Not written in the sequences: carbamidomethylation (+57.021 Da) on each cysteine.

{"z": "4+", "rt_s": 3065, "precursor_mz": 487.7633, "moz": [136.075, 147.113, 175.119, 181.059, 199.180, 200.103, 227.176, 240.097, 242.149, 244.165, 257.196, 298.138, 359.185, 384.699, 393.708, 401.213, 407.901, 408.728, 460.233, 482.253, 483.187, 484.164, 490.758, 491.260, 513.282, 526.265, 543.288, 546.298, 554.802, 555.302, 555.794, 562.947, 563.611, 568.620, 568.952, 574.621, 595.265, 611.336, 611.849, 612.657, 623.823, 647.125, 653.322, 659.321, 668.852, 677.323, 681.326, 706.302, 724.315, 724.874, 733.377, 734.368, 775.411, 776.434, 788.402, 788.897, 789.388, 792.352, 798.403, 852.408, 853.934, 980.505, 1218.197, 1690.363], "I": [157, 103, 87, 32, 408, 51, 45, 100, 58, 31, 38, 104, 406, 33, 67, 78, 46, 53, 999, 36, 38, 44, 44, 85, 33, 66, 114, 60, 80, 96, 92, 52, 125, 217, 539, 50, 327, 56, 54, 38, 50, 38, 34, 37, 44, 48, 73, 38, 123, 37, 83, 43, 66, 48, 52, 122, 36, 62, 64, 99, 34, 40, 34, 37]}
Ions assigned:
175.119  y1 +R
595.265  y4 +PYC
298.138  y4++
724.315  y5 +E
852.408  y6 +K
980.505  y7 +K
490.758  y7++
554.802  y8++ +K
611.336  y9++ +I
407.901  y9+++
668.852  y10++ +D
733.377  y11++ +E
574.621  y13+++ +QQ
227.176  b2 +LI
706.302  y5-H2O
546.298  y8-NH3++
724.874  y11-NH3++
788.402  y12-H2O++
788.897  y12-NH3++
199.180  a2
136.075  Imm-Y
555.302  y8++ isotope
Call: LIQQEDIKKKEPYCR [0.99]
Mods: only the fixed ones | Precursor error: -0.4 ppm | Intensity explained: 34% | Bond coverage: 10 of 14 | Order not shown by the fragments: P12-C14

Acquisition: The study covers Homo sapiens and Mus musculus. Cleavage enzyme: trypsin. Instrument used: Q Exactive.